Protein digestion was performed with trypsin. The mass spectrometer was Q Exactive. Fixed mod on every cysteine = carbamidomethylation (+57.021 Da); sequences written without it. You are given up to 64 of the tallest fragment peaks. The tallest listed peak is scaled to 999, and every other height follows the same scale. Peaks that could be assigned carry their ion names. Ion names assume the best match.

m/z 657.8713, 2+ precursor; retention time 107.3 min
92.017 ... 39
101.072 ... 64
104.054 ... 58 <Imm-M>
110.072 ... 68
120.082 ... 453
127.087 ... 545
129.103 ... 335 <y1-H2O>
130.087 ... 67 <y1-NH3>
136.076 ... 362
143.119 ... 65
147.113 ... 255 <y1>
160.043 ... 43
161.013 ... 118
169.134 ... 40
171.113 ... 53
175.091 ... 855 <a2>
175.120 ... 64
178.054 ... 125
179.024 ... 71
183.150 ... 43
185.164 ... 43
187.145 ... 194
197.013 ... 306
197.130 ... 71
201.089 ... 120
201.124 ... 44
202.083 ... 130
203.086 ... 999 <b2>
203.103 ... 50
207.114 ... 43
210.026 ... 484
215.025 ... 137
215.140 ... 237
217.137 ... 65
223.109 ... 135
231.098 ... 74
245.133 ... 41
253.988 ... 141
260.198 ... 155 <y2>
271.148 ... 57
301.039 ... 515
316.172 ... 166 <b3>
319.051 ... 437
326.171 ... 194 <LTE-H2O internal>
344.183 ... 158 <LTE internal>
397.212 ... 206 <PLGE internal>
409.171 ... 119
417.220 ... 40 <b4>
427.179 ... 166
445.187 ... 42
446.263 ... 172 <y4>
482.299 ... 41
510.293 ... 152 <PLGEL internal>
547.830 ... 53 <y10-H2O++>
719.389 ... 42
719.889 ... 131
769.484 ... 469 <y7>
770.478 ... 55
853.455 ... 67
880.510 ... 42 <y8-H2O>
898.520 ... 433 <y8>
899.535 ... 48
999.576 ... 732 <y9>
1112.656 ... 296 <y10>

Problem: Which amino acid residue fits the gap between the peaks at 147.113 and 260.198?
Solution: Observed difference: 113.085. Matching residue: leucine or isoleucine (L/I). Residue mass: 113.084.

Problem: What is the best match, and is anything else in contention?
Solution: AMLTELPLGELK (confident)

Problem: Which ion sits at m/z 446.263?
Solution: m/z 446.263 represents y4, namely the last 4 residues (GELK), charge 1+.

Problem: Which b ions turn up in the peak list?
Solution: b2, b3 and b4.